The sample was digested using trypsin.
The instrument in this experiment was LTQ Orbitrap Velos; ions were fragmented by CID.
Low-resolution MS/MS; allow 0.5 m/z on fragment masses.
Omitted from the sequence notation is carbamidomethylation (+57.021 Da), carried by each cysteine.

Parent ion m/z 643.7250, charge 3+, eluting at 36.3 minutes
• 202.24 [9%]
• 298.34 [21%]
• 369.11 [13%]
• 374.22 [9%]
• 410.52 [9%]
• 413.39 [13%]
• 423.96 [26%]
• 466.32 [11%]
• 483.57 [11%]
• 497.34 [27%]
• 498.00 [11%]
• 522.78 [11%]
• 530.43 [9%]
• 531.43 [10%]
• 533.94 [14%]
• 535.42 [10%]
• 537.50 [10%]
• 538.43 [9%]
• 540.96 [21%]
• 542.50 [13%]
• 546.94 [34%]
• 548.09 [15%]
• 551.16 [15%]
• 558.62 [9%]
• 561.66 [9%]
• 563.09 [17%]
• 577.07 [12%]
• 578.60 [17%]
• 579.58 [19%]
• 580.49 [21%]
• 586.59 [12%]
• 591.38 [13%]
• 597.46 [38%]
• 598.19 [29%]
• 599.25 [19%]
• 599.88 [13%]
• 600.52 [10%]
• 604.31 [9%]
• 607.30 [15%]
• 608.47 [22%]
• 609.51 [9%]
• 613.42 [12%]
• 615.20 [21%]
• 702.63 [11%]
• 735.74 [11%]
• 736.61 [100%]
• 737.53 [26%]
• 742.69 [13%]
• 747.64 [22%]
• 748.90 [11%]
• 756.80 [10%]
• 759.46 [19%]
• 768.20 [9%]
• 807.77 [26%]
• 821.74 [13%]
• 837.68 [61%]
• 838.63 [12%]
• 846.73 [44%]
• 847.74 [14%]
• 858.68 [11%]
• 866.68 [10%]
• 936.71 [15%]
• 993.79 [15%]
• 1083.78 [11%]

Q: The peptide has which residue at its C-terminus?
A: R, that is, arginine.

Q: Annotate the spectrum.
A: 736.61: y6, 837.68: y7, 846.73: b8, 597.46: b11 2+, 546.94: b10 2+, 423.96: b8 2+, 737.53: y6 13C, 807.77: b15-H2O 2+, 747.64: b7, 298.34: y2, 993.79: b9, 936.71: y8, 847.74: b8 13C, 413.39: y3, 542.50: y9 2+, 838.63: y7 13C, 702.63: b13 2+, 1083.78: y9

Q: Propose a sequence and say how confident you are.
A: HQALLLAVFVTPLIDLR(+10)
Certainty: 0.99

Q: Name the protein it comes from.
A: DNA mismatch repair protein Msh2 (Msh2, P43247), residues 428 to 444.

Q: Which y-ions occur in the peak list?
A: y2, y3, y6, y7, y8 and y9.

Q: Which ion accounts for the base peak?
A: m/z 736.61 is assigned as y6, that is, the last 6 residues (PLIDLR), charge 1+.

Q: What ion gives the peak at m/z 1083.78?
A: The signal at m/z 1083.78 corresponds to y9, namely the last 9 residues (FVTPLIDLR), charge 1+.